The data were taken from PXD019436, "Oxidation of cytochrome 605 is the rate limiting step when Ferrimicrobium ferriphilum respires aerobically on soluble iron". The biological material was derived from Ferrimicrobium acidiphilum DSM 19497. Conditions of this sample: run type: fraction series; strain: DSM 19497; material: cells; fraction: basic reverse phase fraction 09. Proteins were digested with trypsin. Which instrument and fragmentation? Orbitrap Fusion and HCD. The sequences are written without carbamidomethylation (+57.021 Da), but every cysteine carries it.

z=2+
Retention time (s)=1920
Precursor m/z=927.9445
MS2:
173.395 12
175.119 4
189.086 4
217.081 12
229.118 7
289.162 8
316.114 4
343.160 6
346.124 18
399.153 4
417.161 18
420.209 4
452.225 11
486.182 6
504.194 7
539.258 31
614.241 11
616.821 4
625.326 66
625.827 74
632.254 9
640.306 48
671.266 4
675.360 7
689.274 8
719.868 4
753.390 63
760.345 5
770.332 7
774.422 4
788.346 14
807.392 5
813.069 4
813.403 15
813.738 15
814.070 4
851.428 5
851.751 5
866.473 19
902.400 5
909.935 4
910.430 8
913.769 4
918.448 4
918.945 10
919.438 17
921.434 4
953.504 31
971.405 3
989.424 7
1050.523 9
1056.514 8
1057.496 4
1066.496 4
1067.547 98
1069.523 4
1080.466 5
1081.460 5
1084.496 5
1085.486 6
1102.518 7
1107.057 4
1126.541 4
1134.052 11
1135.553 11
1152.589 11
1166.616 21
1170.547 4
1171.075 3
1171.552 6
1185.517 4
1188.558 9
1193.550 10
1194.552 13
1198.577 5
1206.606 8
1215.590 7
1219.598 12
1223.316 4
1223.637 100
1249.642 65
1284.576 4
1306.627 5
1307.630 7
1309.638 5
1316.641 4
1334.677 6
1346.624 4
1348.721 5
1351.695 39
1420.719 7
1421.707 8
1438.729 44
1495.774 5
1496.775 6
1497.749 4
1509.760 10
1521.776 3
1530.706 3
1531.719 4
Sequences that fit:
  TDEASQGVNSILTSYNR [99%]
Modifications: none
Formula: C76H123N23O31
Bond coverage: 15 of 16
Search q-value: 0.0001
Protein: aconitate hydratase (acoA3, A0A0D8FRU2)
Observed mass: 1853.874 Da
Matched peaks: 175.119: y1, 189.086: a2, 217.081: b2, 289.162: y2, 316.114: internal-DEA, 346.124: b3, 399.153: b4-18, 417.161: b4, 452.225: y3, 486.182: b5-18, 504.194: b5, 539.258: y4, 614.241: b6-18, 632.254: b6, 640.306: y5, 671.266: b7-18, 689.274: b7, 719.868: y13^2+, 753.390: y6, 760.345: a8, 770.332: b8-18, 788.346: b8, 866.473: y7, 918.945: parent-18^2+, 919.438: parent-17^2+, 953.504: y8, 971.405: b10-18, 989.424: b10, 1050.523: y9-17, 1067.547: y9, 1084.496: b11-18, 1166.616: y10, 1206.606: y11-17, 1215.590: b12, 1223.637: y11, 1316.641: b13, 1334.677: y12-17, 1351.695: y12, 1420.719: y13-18, 1421.707: y13-17, 1438.729: y13, 1509.760: y14